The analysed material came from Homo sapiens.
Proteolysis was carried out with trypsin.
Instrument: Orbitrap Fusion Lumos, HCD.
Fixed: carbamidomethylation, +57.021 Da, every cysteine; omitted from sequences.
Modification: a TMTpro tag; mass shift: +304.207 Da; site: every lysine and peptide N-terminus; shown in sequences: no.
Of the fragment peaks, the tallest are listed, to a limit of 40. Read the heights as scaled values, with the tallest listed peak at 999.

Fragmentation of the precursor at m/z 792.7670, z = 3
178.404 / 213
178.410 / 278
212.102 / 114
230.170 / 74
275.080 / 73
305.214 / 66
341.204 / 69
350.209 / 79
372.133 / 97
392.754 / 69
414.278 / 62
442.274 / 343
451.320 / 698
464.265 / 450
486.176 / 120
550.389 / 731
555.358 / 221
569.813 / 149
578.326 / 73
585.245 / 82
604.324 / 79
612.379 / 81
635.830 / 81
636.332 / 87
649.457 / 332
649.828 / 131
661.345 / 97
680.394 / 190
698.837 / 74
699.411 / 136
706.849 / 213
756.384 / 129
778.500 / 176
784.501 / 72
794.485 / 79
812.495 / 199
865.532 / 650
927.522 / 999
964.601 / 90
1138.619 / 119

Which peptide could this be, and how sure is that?
HIGSIDPNCNVSEVVK, probability 0.99

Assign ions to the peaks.
  212.10 int(PN)
  275.08 int(NC)
  305.21 tag ion
  341.20 b4-H2O++
  350.21 b4++
  372.13 int(PNC)
  414.28 a1
  442.27 b1
  451.32 y1
  464.27 b6++
  486.18 int(PNCN)
  550.39 y2
  555.36 b2
  569.81 b8++
  585.25 int(PNCNV)
  612.38 b3
  649.46 y3
  649.83 b9++
  699.41 b4
  706.85 b10++
  756.38 b11++
  778.50 y4
  784.50 a5
  794.49 b5-H2O
  812.50 b5
  865.53 y5
  927.52 b6
  964.60 y6
  1138.62 b8

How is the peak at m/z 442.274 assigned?
The annotation at m/z 442.274 is b1, which stands for the first residue (H), charge 1+.

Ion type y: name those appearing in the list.
y1, y2, y3, y4, y5 and y6.

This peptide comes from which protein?
[Pyruvate dehydrogenase (acetyl-transferring)] kinase isozyme 2, mitochondrial (PDK2, Q15119), residues 187 to 202.

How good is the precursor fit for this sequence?
By calculation the m/z is 792.7661, which means an error of +1.2 ppm.